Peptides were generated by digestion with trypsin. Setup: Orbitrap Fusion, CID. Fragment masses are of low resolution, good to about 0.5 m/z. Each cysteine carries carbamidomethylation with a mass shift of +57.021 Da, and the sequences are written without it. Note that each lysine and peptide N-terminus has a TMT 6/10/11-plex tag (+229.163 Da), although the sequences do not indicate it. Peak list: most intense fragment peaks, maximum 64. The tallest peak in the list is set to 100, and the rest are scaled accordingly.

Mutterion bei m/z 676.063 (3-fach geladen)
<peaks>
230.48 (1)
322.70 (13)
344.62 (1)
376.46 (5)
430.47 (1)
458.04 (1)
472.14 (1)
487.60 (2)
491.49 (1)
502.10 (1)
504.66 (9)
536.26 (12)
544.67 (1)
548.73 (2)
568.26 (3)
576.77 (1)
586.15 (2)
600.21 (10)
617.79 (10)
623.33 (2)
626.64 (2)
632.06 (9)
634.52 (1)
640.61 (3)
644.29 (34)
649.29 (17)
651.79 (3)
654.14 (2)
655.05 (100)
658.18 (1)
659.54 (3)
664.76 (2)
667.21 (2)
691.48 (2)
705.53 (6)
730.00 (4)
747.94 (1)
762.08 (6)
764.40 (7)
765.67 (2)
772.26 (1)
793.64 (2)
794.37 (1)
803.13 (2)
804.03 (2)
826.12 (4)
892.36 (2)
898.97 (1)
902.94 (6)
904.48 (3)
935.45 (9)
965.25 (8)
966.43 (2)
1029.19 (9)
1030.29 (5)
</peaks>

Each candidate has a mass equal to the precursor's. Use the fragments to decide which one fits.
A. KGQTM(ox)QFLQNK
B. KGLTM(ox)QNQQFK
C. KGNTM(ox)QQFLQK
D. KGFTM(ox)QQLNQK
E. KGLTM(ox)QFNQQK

C
The number of matched b and y ions is 6 for A, 6 for B, 15 for C, 10 for D and 9 for E.

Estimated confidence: secure
Peaks accounted for:
322.70,b2^2
376.46,y1
504.66,y2
568.26,b6^2
617.79,y3
632.06,b7^2
644.29,b2
705.53,b8^2
762.08,b9^2
826.12,b10^2